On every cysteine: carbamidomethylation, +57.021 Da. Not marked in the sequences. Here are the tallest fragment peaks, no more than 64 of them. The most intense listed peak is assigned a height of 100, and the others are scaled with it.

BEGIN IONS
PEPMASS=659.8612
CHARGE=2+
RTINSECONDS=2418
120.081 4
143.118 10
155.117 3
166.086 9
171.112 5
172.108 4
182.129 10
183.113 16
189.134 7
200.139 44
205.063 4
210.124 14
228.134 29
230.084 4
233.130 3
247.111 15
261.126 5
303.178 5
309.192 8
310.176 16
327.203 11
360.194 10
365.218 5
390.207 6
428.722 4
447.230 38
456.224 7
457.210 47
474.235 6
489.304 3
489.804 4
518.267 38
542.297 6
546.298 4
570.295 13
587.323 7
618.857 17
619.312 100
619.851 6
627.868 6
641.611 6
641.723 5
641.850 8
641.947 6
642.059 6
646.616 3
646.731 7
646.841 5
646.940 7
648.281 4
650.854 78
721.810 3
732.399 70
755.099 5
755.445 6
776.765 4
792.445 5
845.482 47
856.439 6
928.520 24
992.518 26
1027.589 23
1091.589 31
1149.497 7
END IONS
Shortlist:
1. QVVM[Oxidation]LLTAGSGGR[Methyl] (0.99)
Modified residues: oxidation on M4 and methylation on R13
Calculated mass: 1317.7075 Da
Intensity explained: 78%
Cleavages seen: 10 of 12
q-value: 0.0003
From protein: ATP-dependent RNA helicase DHX33 (DHX33, Q9H6R0)
Taxon: Homo sapiens
Observed mass: 1317.708 Da
Stretches of unproven order: Q1-V2
Peak assignments:
172.108,y1-NH3
189.134,y1
200.139,a2
210.124,b2-H2O
228.134,b2
233.130,int M[Oxidation]L-CO
247.111,int VM[Oxidation]
261.126,int M[Oxidation]L
303.178,y3
309.192,b3-H2O
310.176,b3-NH3
327.203,b3
360.194,int VM[Oxidation]L
390.207,y4
447.230,y5
456.224,b4-H2O
457.210,b4-NH3
474.235,b4
518.267,y6
546.298,y11 2+
570.295,b5-NH3
587.323,b5
619.312,y7
650.854,precursor-H2O 2+
732.399,y8
845.482,y9
928.520,y10-CH4SO
992.518,y10
1027.589,y11-CH4SO
1091.589,y11

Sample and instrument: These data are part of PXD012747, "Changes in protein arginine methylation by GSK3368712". Sample species: Homo sapiens. Proteolytic enzyme: trypsin. Ion dissociation was performed by HCD.